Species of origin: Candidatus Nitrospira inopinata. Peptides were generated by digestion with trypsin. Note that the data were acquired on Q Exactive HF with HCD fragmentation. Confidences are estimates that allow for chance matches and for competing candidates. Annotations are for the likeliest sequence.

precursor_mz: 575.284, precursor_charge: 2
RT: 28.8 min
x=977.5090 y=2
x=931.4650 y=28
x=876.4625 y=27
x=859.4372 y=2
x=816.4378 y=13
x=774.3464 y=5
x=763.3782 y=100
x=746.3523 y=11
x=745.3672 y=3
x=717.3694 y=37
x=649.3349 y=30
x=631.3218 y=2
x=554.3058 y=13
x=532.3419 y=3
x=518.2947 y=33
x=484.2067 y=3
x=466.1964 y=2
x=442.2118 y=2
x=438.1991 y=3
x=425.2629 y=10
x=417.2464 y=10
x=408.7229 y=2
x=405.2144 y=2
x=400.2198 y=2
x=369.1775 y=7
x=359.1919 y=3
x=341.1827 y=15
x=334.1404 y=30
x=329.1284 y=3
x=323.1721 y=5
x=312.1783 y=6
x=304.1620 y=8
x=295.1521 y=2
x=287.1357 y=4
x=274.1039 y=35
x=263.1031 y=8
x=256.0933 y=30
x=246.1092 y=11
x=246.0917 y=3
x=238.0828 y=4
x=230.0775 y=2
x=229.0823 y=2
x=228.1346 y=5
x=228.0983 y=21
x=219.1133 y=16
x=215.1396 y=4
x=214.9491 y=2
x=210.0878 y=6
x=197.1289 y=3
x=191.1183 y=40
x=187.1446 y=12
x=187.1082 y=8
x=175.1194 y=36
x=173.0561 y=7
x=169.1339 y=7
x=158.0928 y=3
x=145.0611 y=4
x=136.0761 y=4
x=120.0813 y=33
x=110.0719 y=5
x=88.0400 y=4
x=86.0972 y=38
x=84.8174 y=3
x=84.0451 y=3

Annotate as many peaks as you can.
| m/z | ion |
|---|---|
| 175.12 | y1 +R |
| 304.16 | y2 +E |
| 417.25 | y3 +I |
| 518.29 | y4 +T |
| 649.33 | y5 +M |
| 763.38 | y6 +N |
| 876.46 | y7 +I |
| 977.51 | y8 +T |
| 173.06 | b2 +DG |
| 274.10 | b3 +T |
| 158.09 | y1-17 |
| 287.14 | y2-17 |
| 400.22 | y3-17 |
| 631.32 | y5-18 |
| 745.37 | y6-18 |
| 746.35 | y6-17 |
| 859.44 | y7-17 |
| 256.09 | b3-18 |
| 369.18 | b4-18 |
| 484.21 | b5-17 |
| 88.04 | a1 |
| 145.06 | a2 |
| 246.11 | a3 |
| 187.14 | internal-TI-28 |
| 197.13 | internal-TI-18 |
| 215.14 | internal-TI |
| 228.13 | internal-IN |
| 246.09 | internal-NM |
| 84.05 | Imm-E-18 |
| 86.10 | Imm-L/I |

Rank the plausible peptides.
DGTINMTIER
Certainty: 99%

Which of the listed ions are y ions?
y1, y2, y3, y4, y5, y6, y7 and y8.

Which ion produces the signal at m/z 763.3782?
Peak at m/z 763.3782, assigned y6: the last 6 residues (NMTIER), charge 1+.

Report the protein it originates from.
Uncharacterized protein (NITINOP_1484, A0A0S4KVQ9), residues 91 to 100.